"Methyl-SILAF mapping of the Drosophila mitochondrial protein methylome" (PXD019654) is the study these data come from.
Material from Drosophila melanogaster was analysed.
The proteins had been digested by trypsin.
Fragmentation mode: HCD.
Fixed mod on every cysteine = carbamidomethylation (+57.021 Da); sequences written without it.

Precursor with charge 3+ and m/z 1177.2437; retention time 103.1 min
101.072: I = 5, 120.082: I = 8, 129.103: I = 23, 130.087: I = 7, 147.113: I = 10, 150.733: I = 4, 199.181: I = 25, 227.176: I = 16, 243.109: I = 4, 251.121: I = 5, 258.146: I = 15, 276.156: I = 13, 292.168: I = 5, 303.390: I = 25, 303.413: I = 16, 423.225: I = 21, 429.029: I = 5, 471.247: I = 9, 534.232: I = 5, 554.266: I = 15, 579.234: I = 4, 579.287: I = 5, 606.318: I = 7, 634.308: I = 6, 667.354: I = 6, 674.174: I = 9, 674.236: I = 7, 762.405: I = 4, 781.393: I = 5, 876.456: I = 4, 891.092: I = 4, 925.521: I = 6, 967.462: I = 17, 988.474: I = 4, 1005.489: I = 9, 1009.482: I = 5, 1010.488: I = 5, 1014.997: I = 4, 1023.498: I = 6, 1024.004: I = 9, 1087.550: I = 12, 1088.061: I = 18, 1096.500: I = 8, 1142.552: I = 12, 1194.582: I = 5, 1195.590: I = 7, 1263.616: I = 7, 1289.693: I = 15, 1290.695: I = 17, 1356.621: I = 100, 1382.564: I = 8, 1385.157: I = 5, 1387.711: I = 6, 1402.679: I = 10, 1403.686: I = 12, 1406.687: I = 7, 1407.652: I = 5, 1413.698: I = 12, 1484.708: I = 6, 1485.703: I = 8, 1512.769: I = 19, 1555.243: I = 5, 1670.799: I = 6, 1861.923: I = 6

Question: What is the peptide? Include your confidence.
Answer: LLEDYKNEHGTIVGYQNAKPYEGENLMFEK, probability 0.99

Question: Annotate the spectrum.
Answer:
147.113  y(1)
276.156  y(2)
423.225  y(3)
554.266  y(4)
667.354  y(5)
781.393  y(6)
967.462  y(8)
1096.500  y(9)
1356.621  y(11)
1484.708  y(12)
1009.482  y(17) 2+
1194.582  y(21) 2+
227.176  b(2)
471.247  b(4)
634.308  b(5)
762.405  b(6)
876.456  b(7)
1005.489  b(8)
1142.552  b(9)
1413.698  b(12)
1512.769  b(13)
1023.498  b(18) 2+
1087.550  b(19) 2+
129.103  y(1)-H2O
130.087  y(1)-NH3
258.146  y(2)-H2O
988.474  b(8)-NH3
1014.997  b(18)-NH3 2+
199.181  a(2)
606.318  a(5)
243.109  internal-QN
292.168  internal-YK
101.072  Imm-Q
120.082  Imm-F
1024.004  b(18) 2+ isotope
1088.061  b(19) 2+ isotope
1485.703  y(12) isotope

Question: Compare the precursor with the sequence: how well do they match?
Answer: The m/z calculates to 1177.2363, so the error is +6.3 ppm.

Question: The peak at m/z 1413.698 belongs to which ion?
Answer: The peak at m/z 1413.698 is b(12): the first 12 residues (LLEDYKNEHGTI), charge 1+.

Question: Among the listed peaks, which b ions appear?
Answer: b2, b4, b5, b6, b7, b8, b9, b12, b13, b18 and b19.

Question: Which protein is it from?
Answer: Glutamate dehydrogenase, mitochondrial (Gdh, P54385), residues 338 to 367.